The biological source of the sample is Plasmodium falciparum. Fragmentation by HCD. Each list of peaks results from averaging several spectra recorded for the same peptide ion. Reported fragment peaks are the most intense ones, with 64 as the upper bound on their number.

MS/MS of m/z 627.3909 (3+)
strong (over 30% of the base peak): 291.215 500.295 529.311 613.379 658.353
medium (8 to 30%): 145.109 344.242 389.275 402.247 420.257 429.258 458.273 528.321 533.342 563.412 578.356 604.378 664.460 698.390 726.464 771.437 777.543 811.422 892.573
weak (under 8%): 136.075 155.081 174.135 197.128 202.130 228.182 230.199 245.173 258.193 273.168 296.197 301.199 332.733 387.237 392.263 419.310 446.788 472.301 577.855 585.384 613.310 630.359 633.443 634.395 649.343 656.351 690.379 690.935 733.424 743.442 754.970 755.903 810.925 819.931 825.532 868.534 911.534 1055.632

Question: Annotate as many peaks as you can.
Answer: 136.075 is imm. Y | 145.109 is tag ion | 174.135 is a1 | 202.130 is b1 | 245.173 is a2 | 273.168 is b2 | 291.215 is y1 | 332.733 is y3²⁺ | 344.242 is a3 | 389.275 is y4²⁺ | 429.258 is b4 | 446.788 is y5²⁺ | 472.301 is a5 | 500.295 is b5 | 528.321 is y6²⁺ | 563.412 is y2 | 577.855 is y7²⁺ | 585.384 is a6 | 613.379 is b6 | 634.395 is y8²⁺ | 664.460 is y3 | 690.935 is y9²⁺ | 726.464 is b7 | 754.970 is y11²⁺ | 777.543 is y4 | 825.532 is b8 | 892.573 is y5 | 1055.632 is y6

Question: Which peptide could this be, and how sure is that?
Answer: [iTRAQ4plex]-GAVGALLVYDITK[iTRAQ4plex]K[iTRAQ4plex]
ID confidence: high
Also possible: none found

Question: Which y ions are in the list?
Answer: y1, y2, y3, y4, y5, y6, y7, y8, y9 and y11.

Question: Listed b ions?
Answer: b1, b2, b4, b5, b6, b7 and b8.

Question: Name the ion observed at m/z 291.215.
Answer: What appears at m/z 291.215 is y1, namely the last residue (K), charge 1+.